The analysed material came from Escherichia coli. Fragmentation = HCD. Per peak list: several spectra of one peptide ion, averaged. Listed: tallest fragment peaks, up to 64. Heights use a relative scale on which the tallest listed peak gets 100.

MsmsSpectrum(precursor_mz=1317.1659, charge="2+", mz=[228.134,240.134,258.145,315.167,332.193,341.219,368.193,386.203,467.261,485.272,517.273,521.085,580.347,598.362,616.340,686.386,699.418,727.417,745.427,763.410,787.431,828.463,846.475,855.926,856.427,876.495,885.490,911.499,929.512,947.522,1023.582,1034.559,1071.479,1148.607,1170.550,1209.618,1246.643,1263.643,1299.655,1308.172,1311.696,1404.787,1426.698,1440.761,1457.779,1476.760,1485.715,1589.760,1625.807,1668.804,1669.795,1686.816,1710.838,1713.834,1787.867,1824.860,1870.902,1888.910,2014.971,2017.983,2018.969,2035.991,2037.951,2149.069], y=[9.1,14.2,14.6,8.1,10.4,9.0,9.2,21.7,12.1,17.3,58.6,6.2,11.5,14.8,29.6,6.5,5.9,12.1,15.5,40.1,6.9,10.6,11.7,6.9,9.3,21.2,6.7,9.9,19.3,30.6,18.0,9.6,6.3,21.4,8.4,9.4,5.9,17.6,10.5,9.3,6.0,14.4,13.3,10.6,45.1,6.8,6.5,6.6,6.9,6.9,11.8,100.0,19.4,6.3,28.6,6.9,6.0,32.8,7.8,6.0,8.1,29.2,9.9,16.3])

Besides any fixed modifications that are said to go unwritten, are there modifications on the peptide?
No modifications to list.

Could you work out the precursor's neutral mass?
Result 2632.317 Da; calc: (m/z − 1.00728) × 2.

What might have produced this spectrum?
EKQVLFTTPYYDNSALFVGQQGK (prob. 99%)

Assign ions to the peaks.
332.193 y3 | 517.273 y5 | 616.340 y6 | 763.410 y7 | 876.495 y8 | 1034.559 y10 | 1148.607 y11 | 1263.643 y12 | 1426.698 y13 | 1589.760 y14 | 1787.867 y16 | 1888.910 y17 | 2035.991 y18 | 2149.069 y19 | 258.145 b2 | 386.203 b3 | 485.272 b4 | 598.362 b5 | 745.427 b6 | 846.475 b7 | 947.522 b8 | 1485.715 b12 | 1686.816 b14 | 1870.902 b16 | 2017.983 b17 | 315.167 y3-NH3 | 2018.969 y18-NH3 | 240.134 b2-H2O | 368.193 b3-H2O | 467.261 b4-H2O | 580.347 b5-H2O | 727.417 b6-H2O | 828.463 b7-H2O | 929.512 b8-H2O | 1668.804 b14-H2O | 1669.795 b14-NH3 | 1308.172 p-H2O++ | 228.134 int(QV) | 341.219 int(QVL)

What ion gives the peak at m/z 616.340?
Identity of m/z 616.340: y6 - the last 6 residues (VGQQGK), charge 1+.

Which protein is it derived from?
Putative ABC transporter arginine-binding protein 2 (artI, P30859), residues 95 to 117.

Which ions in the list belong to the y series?
y3, y5, y6, y7, y8, y10, y11, y12, y13, y14, y16, y17, y18 and y19.

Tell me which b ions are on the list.
b2, b3, b4, b5, b6, b7, b8, b12, b14, b16 and b17.